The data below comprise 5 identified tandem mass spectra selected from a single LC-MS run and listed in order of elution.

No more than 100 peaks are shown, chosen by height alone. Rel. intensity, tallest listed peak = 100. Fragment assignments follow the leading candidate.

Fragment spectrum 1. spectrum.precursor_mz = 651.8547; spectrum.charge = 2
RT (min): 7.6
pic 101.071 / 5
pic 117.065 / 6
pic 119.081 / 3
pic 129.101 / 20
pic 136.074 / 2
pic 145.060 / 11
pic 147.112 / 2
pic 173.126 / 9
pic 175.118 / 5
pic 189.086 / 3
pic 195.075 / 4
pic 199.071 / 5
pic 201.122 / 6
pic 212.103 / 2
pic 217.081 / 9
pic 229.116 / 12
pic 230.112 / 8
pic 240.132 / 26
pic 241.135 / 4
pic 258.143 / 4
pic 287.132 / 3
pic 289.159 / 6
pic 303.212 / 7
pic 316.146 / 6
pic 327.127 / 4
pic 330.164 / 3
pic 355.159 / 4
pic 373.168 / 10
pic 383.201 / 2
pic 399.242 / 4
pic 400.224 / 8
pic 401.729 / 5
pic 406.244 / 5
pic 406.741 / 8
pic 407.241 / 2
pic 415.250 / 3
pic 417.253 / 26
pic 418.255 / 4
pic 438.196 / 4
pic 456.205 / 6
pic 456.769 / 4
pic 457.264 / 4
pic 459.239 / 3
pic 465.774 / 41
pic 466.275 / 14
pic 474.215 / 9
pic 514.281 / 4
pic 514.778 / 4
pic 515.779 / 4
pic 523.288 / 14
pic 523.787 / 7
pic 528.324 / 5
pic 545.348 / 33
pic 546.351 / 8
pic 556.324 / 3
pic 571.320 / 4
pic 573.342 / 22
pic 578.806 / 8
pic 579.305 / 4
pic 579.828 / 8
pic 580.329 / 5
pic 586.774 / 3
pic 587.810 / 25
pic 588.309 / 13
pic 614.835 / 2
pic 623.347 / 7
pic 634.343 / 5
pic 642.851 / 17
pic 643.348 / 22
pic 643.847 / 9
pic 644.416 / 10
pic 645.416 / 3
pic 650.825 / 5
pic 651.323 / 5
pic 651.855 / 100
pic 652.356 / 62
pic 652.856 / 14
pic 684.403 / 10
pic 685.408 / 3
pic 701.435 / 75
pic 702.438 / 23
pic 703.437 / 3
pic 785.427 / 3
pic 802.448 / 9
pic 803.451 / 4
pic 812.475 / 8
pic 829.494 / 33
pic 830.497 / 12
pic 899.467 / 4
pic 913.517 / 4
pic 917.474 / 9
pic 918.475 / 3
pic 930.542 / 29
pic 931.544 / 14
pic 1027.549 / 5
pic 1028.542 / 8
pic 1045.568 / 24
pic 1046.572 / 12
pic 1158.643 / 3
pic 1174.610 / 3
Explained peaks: 147.112 is y1 | 303.212 is y2 | 417.253 is y3 | 545.348 is y4 | 644.416 is y5 | 701.435 is y6 | 829.494 is y7 | 415.250 is y7^2+ | 930.542 is y8 | 465.774 is y8^2+ | 1045.568 is y9 | 523.288 is y9^2+ | 1158.643 is y10 | 579.828 is y10^2+ | 623.347 is y11^2+ | 145.060 is b2 | 258.143 is b3 | 373.168 is b4 | 474.215 is b5 | 578.806 is b11^2+ | 129.101 is y1-H2O | 399.242 is y3-H2O | 400.224 is y3-NH3 | 528.324 is y4-NH3 | 684.403 is y6-NH3 | 406.741 is y7-NH3^2+ | 913.517 is y8-NH3 | 456.769 is y8-H2O^2+ | 457.264 is y8-NH3^2+ | 1027.549 is y9-H2O | 1028.542 is y9-NH3 | 514.281 is y9-H2O^2+ | 514.778 is y9-NH3^2+ | 571.320 is y10-NH3^2+ | 614.835 is y11-NH3^2+ | 240.132 is b3-H2O | 355.159 is b4-H2O | 456.205 is b5-H2O | 117.065 is a2 | 642.851 is precursor-H2O^2+ | 643.348 is precursor-NH3^2+ | 651.855 is precursor^2+ | 173.126 is SL-CO internal | 189.086 is DT-CO internal | 199.071 is DT-H2O internal | 201.122 is SL internal | 212.103 is TQ-H2O internal | 217.081 is DT internal | 229.116 is LD internal | 230.112 is TQ internal | 287.132 is TQG internal | 316.146 is SLD internal | 330.164 is LDT internal | 101.071 is immonium Q | 241.135 is b3-H2O M+1 | 407.241 is y7-NH3^2+ M+1 | 418.255 is y3 M+1 | 466.275 is y8^2+ M+1 | 523.787 is y9^2+ M+1 | 546.351 is y4 M+1 | 579.305 is b11^2+ M+1 | 580.329 is y10^2+ M+1 | 643.847 is precursor-NH3^2+ M+1 | 645.416 is y5 M+1 | 652.356 is precursor^2+ M+1 | 652.856 is precursor^2+ M+2 | 685.408 is y6-NH3 M+1 | 702.438 is y6 M+1 | 703.437 is y6 M+2 | 830.497 is y7 M+1 | 931.544 is y8 M+1 | 1046.572 is y9 M+1
Candidates, best first:
  GSLDTQGVKNRK [0.99]
Formula: C53H95N19O19
Matched intensity: 84%
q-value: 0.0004

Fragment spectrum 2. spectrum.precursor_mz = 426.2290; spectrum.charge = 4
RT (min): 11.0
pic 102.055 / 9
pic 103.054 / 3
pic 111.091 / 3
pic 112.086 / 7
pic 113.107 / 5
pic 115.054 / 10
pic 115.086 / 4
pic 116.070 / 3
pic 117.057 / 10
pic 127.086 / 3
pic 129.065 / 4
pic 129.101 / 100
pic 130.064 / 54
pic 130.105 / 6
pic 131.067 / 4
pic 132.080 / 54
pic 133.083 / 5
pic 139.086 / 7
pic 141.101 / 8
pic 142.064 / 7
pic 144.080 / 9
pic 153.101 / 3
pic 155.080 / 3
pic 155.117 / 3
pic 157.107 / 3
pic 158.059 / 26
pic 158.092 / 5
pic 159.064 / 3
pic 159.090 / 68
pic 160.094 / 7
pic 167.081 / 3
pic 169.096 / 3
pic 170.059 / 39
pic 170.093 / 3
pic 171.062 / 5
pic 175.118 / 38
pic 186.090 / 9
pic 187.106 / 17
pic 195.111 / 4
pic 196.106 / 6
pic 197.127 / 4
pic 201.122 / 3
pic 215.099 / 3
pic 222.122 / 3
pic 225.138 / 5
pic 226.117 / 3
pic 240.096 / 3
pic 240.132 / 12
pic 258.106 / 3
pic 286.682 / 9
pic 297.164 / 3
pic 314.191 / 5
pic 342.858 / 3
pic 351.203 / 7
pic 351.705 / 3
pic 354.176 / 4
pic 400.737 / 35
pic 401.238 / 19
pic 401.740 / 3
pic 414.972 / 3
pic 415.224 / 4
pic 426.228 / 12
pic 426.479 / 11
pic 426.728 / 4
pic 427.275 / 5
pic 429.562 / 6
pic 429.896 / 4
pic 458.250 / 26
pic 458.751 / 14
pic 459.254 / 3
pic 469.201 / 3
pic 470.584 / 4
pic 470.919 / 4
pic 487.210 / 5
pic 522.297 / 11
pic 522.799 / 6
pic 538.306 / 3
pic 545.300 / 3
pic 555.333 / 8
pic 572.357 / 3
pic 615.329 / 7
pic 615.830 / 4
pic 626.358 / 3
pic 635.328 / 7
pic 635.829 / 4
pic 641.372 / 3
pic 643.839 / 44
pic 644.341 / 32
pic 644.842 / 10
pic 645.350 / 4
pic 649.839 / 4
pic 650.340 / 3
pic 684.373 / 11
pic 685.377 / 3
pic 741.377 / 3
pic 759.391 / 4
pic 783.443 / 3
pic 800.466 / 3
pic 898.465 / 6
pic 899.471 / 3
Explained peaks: 175.118 is y1 | 572.357 is y4 | 286.682 is y4^2+ | 351.203 is y5^2+ | 800.466 is y6 | 400.737 is y6^2+ | 458.250 is y7^2+ | 522.297 is y8^2+ | 615.329 is y10^2+ | 643.839 is y11^2+ | 429.562 is y11^3+ | 157.107 is y1-H2O | 158.092 is y1-NH3 | 314.191 is y2-NH3 | 555.333 is y4-NH3 | 684.373 is y5-NH3 | 783.443 is y6-NH3 | 898.465 is y7-NH3 | 635.328 is y11-NH3^2+ | 426.228 is precursor^4+ | 102.055 is immonium E | 112.086 is immonium R-NH3 | 159.090 is immonium W | 160.094 is immonium W M+1 | 351.705 is y5^2+ M+1 | 401.238 is y6^2+ M+1 | 401.740 is y6^2+ M+2 | 426.479 is precursor^4+ M+1 | 426.728 is precursor^4+ M+2 | 429.896 is y11^3+ M+1 | 458.751 is y7^2+ M+1 | 459.254 is y7^2+ M+2 | 522.799 is y8^2+ M+1 | 615.830 is y10^2+ M+1 | 635.829 is y11-NH3^2+ M+1 | 644.341 is y11^2+ M+1 | 644.842 is y11^2+ M+2 | 685.377 is y5-NH3 M+1 | 899.471 is y7-NH3 M+1
Candidates, best first:
  WTKGGEKDVEQIRR [0.99]
Formula: C73H120N24O23
Matched intensity: 47%
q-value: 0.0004

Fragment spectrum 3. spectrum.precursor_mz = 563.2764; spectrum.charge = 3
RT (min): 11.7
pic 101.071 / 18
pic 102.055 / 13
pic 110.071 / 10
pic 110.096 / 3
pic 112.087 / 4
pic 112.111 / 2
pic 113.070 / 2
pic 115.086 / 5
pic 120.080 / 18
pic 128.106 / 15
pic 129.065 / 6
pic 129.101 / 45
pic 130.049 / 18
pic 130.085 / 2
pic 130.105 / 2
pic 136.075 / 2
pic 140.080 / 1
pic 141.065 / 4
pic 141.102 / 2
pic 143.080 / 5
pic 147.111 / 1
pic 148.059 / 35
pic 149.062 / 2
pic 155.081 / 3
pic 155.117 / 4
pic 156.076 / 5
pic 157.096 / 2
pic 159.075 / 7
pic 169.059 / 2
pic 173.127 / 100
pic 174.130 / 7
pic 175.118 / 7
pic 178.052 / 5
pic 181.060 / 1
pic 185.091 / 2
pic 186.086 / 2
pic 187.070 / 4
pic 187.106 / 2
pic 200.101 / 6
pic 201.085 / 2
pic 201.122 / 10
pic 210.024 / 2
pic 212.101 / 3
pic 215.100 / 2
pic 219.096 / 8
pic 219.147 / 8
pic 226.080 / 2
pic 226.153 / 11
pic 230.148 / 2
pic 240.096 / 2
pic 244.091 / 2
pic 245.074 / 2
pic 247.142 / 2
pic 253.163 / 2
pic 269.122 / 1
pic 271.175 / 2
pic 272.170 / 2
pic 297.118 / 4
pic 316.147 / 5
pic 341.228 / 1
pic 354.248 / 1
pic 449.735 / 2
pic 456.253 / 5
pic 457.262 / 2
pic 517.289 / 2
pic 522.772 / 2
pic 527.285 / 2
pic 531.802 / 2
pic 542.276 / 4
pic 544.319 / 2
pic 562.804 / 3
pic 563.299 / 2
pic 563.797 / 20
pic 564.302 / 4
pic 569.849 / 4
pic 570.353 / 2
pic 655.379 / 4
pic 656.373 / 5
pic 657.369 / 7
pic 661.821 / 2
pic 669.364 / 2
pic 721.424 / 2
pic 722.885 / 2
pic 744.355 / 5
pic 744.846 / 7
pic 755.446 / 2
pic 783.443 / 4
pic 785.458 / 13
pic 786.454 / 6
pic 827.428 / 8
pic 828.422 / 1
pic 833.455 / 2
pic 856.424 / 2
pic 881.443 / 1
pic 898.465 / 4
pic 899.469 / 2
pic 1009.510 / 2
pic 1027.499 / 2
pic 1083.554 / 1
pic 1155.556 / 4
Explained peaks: 148.059 is y1 | 219.096 is y2 | 744.355 is y14^2+ | 201.122 is b2 | 316.147 is b3 | 656.373 is b6 | 130.049 is y1-H2O | 201.085 is y2-H2O | 173.127 is a2 | 186.086 is GGA internal | 341.228 is ALR internal | 456.253 is DALR internal | 101.071 is immonium Q | 102.055 is immonium E | 112.087 is immonium R-NH3 | 149.062 is y1 M+1 | 174.130 is a2 M+1
Candidates, best first:
  TVDALRAKQDEQGGAE [0.90]
Formula: C68H114N22O28
Matched intensity: 40%
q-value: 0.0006

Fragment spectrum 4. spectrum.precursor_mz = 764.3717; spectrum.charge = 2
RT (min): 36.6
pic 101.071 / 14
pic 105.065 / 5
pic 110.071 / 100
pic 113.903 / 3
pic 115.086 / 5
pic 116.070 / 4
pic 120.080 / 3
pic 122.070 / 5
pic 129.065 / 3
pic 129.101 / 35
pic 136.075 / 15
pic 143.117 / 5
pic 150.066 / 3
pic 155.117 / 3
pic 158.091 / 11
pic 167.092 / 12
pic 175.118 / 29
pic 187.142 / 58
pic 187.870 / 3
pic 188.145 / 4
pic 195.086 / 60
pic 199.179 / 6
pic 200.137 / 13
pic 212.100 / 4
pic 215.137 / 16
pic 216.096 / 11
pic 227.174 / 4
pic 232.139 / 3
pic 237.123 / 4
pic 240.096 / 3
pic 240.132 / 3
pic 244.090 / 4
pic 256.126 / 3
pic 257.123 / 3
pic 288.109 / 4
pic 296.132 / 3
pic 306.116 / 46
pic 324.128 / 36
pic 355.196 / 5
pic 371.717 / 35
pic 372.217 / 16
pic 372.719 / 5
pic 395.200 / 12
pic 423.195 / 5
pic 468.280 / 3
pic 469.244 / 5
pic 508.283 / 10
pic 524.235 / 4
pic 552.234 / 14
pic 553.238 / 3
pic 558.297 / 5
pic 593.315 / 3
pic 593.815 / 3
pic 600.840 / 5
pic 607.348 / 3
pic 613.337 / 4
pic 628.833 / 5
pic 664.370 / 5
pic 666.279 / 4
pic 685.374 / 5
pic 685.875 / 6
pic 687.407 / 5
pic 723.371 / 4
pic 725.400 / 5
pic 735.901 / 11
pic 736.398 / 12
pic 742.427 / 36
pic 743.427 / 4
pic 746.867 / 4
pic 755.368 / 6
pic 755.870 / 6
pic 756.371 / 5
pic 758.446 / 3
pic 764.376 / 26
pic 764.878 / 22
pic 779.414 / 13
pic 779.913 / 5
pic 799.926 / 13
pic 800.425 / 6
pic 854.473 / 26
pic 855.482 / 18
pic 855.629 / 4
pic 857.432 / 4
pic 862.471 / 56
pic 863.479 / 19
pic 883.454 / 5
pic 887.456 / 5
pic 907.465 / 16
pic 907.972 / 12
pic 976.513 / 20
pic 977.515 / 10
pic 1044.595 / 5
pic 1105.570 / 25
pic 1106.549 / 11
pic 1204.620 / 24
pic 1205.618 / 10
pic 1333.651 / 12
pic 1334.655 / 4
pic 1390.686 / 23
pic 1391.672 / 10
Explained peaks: 175.118 is y1 | 232.139 is y2 | 395.200 is y3 | 508.283 is y4 | 607.348 is y5 | 664.370 is y6 | 862.471 is y8 | 976.513 is y9 | 1204.620 is y11 | 1390.686 is y13 | 195.086 is b2 | 324.128 is b3 | 423.195 is b4 | 552.234 is b5 | 666.279 is b6 | 158.091 is y1-NH3 | 306.116 is b3-H2O | 167.092 is a2 | 296.132 is a3 | 755.368 is precursor-H2O^2+ | 764.376 is precursor^2+ | 212.100 is NP internal | 216.096 is EN-CO internal | 244.090 is EN internal | 256.126 is PTG internal | 355.196 is PTGV internal | 468.280 is PTGVL internal | 110.071 is immonium H | 136.075 is immonium Y | 553.238 is b5 M+1 | 755.870 is precursor-H2O^2+ M+1 | 756.371 is precursor-H2O^2+ M+2 | 764.878 is precursor^2+ M+1 | 863.479 is y8 M+1 | 977.515 is y9 M+1 | 1205.618 is y11 M+1
Candidates, best first:
  HGEVENPTGVLYGR [0.90]
Formula: C66H102N20O22
Matched intensity: 52%
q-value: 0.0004

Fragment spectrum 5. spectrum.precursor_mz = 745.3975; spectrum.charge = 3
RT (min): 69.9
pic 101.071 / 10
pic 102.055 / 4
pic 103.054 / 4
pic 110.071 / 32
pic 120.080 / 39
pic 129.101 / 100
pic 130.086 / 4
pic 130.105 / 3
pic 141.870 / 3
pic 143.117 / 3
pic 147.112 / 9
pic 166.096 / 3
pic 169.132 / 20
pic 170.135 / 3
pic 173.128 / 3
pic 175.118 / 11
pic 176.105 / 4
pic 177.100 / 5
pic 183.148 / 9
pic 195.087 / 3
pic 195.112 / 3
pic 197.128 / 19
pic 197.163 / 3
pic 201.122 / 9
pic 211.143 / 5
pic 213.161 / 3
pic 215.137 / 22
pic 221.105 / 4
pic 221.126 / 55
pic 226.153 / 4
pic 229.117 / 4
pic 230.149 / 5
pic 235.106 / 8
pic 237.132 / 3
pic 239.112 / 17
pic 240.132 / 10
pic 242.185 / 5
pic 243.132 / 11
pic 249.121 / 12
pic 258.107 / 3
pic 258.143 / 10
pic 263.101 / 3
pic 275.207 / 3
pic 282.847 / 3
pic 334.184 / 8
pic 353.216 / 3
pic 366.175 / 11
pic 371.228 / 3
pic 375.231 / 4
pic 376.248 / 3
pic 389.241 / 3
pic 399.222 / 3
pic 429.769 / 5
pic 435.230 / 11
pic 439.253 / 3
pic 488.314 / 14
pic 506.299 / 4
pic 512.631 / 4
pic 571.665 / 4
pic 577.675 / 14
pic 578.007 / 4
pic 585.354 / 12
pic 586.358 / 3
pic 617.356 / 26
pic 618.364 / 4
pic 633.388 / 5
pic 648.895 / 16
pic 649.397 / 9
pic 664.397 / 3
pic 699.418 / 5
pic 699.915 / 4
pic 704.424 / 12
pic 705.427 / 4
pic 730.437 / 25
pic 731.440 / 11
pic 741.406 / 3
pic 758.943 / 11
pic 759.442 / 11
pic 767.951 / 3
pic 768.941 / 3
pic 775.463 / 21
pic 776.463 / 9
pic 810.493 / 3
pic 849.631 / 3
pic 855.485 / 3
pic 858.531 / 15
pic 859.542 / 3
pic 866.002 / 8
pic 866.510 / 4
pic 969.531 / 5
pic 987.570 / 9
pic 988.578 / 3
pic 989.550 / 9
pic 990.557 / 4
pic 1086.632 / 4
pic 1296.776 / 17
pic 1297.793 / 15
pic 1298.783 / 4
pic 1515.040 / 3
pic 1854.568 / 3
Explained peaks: 147.112 is y1 | 275.207 is y2 | 376.248 is y3 | 633.388 is y6 | 704.424 is y7 | 775.463 is y8 | 989.550 is y10 | 242.185 is b2 | 371.228 is b3 | 741.406 is b6 | 969.531 is b8 | 129.101 is y1-H2O | 130.086 is y1-NH3 | 353.216 is b3-H2O | 101.071 is immonium Q | 102.055 is immonium E | 120.080 is immonium F | 130.105 is y1-H2O M+1 | 705.427 is y7 M+1 | 776.463 is y8 M+1 | 990.557 is y10 M+1
Candidates, best first:
  LKELEQIDFEDVAASGLTKK [0.90]
Formula: C99H164N24O34
Matched intensity: 28%
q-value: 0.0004

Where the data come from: Material from Streptomyces coelicolor A3(2) was analysed. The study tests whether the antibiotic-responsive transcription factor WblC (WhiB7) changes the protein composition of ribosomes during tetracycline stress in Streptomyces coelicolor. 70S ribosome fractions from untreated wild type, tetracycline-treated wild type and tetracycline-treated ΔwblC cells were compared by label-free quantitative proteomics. Experimental condition: strain: A3(2); material: 70S ribosome fraction; genotype: wblC deletion mutant; treatment: tetracycline; dose: 0.25 µg/ml; time: 2 h. Digestion of the proteins employed trypsin. Acquisition details: instrument Q Exactive, fragmentation HCD.